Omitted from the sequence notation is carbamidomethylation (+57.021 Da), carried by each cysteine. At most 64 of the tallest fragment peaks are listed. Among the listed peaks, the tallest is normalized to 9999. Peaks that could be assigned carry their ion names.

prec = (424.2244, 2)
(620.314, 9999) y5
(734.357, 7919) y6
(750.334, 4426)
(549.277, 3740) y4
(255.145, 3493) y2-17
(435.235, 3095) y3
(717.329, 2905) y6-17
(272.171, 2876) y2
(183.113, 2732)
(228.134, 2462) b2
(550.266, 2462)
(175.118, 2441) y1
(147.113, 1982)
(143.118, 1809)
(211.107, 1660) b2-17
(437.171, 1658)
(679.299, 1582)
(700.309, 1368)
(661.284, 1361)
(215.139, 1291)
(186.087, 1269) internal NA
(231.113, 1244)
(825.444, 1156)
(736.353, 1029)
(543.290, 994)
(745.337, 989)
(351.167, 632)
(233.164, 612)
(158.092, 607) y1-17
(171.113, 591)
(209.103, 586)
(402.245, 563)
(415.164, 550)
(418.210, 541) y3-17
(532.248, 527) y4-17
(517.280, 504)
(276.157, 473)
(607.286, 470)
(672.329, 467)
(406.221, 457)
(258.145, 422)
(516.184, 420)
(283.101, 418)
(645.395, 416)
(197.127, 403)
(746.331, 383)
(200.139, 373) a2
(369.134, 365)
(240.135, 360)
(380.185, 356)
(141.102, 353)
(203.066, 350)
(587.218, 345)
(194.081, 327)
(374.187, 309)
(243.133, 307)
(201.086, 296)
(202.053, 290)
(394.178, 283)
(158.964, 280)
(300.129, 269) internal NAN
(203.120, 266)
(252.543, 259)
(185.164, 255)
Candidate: LNANYPR
Match probability: 99%
Other contenders: none in contention
Modifications: none
Calculated mass: 846.4348 Da
Mass error: -0.7 ppm
From protein: Uncharacterized protein (B9G79_17870, A0A1Z3NCW0)
Protein positions: 826-832
Species: Bdellovibrio bacteriovorus

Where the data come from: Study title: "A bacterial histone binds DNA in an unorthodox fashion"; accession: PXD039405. Recorded for this sample: organism: Bdellovibrio bacteriovorus; material: cells; extract: whole cell extract; method: Q Exactive, HCD, 120 min gradient. enzyme=trypsin. Acquired with HCD fragmentation.